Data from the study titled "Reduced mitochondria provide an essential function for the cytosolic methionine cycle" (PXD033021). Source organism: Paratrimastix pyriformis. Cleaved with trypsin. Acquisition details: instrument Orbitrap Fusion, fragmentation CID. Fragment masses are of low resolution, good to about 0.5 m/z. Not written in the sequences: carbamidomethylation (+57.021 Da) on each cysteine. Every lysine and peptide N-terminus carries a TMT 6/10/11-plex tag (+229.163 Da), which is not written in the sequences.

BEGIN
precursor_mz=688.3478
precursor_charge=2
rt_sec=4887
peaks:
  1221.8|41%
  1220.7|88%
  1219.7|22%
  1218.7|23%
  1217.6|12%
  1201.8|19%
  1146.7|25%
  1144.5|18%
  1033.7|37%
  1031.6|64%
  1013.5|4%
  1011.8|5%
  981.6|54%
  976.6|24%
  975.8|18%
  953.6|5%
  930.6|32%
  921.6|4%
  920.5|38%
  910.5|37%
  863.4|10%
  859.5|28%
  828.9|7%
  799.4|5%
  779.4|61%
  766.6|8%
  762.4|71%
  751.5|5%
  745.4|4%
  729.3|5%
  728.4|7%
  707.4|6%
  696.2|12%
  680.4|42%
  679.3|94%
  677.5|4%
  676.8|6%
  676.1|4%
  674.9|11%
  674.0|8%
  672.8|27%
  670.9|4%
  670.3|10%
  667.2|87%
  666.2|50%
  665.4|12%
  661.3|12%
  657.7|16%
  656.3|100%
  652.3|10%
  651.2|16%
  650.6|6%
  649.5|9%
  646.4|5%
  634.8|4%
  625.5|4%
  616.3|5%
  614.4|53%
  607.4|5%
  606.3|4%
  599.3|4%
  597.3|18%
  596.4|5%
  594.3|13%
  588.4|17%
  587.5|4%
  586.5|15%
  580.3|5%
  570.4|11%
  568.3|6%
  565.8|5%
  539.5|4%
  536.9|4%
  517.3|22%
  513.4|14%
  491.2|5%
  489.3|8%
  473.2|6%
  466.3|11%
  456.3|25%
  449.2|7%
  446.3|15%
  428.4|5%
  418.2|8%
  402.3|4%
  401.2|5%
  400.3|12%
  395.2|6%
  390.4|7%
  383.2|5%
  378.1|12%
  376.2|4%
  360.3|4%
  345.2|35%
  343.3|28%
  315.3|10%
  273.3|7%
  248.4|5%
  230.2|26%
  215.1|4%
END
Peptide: DTAYVMAYGR
Confidence in the match: confident
Modifications: only the fixed ones | Molecular formula: C58[13C]4H95N14[15N]O18S | Monoisotopic mass: 1374.6805 Da | Error: +0.4 ppm | Matched intensity: 31% | Bonds covered: 8 of 9 | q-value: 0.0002 | Source protein: Cleavage stimulation factor subunit 3 (PAPYR_179, A0ABQ8UV28) | Residues: 591-600 | Observed mass: 1374.681 Da | Order not shown by the fragments: Y4-V5
Fragment matches:
| m/z | ion |
|---|---|
| 215.1 | y2-NH3 |
| 345.2 | b1 |
| 378.1 | y3-NH3 |
| 395.2 | y3 |
| 418.2 | a2 |
| 428.4 | b2-H2O |
| 446.3 | b2 |
| 466.3 | y4 |
| 489.3 | a3 |
| 517.3 | b3 |
| 580.3 | y5-NH3 |
| 597.3 | y5 |
| 679.3 | precursor-H2O^2 |
| 751.5 | a5 |
| 779.4 | b5 |
| 859.5 | y7 |
| 910.5 | b6 |
| 930.6 | y8 |
| 981.6 | b7 |
| 1013.5 | y9-H2O |
| 1031.6 | y9 |
| 1144.5 | b8 |
| 1201.8 | b9 |